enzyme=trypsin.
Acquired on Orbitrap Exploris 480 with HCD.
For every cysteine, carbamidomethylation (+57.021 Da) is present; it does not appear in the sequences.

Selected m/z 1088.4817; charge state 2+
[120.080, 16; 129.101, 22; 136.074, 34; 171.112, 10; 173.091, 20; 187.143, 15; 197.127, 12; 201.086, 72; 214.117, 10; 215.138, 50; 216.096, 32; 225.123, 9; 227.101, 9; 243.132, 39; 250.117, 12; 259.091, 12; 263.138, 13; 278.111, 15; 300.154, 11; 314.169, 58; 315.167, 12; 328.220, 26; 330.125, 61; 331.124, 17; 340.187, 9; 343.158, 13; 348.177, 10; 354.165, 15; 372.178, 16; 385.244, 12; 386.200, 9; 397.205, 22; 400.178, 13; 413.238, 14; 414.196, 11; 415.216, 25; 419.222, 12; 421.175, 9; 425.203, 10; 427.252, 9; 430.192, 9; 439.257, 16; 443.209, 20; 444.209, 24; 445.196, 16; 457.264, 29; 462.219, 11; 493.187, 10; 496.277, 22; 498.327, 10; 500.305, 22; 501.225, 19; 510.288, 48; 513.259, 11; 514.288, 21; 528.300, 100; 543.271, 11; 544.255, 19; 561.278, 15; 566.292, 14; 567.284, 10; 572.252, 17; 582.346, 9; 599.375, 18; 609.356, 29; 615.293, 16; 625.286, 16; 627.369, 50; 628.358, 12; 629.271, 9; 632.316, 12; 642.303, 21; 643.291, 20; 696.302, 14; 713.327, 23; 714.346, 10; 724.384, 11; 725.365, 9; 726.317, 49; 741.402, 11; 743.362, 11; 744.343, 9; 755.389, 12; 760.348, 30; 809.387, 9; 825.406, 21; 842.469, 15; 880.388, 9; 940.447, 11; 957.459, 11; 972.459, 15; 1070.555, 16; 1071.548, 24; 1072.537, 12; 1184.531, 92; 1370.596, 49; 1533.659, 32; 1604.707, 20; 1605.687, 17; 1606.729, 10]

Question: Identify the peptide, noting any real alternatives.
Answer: AEELEAYGEPDFVCFNASK
Chance of being right: 0.99

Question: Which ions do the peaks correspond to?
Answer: immonium F (120.080), y_1-H2O (129.101), immonium Y (136.074), a_2 (173.091), b_2 (201.086), internal LEA (314.169), b_3 (330.125), a_4 (415.216), y_4 (419.222), b_4-H2O (425.203), b_4 (443.209), internal CFNA (493.187), y_9²⁺ (544.255), y_5 (566.292), b_5 (572.252), a_6 (615.293), b_6-H2O (625.286), b_6 (643.291), y_6 (726.317), y_8 (972.459), y_10 (1184.531), y_12 (1370.596), y_13 (1533.659), y_14 (1604.707)

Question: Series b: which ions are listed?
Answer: b2, b3, b4, b5 and b6.

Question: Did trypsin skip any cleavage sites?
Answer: The peptide contains none.

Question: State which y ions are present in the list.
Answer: y4, y5, y6, y8, y9, y10, y12, y13 and y14.